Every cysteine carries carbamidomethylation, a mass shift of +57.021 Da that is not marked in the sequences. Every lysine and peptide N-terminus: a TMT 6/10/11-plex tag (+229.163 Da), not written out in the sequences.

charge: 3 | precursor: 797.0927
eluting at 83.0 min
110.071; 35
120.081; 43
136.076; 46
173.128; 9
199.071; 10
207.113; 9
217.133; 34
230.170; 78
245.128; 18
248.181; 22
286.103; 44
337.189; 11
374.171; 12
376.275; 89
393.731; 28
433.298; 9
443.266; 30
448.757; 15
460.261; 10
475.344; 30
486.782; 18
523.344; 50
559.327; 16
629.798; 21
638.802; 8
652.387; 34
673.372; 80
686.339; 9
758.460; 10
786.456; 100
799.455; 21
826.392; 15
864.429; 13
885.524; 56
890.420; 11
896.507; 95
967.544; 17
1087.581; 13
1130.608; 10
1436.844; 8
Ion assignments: 376.28 is y1, 523.34 is y2, 652.39 is y3, 799.46 is y4, 896.51 is y5, 448.76 is y5(2+), 967.54 is y6, 1130.61 is y7, 460.26 is b2, 559.33 is b3, 673.37 is b4, 786.46 is b5, 885.52 is b6, 1087.58 is b8, 758.46 is a5, 217.13 is internal PF-CO, 245.13 is internal PF, 374.17 is internal PFE, 120.08 is F immonium, 136.08 is Y immonium, 230.17 is whole tag
Likeliest peptide: ETVNIVSDTAYAPFEFK, very strong
Modifications: only the fixed ones
Calculated monoisotopic mass: 2388.2619 Da
Error: -2.3 ppm
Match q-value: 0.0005
Precursor neutral mass: 2388.256 Da
Termini: one end was not made by the enzyme

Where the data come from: Digest: trypsin. The fragmentation method was HCD, and the measurements were made on Q Exactive.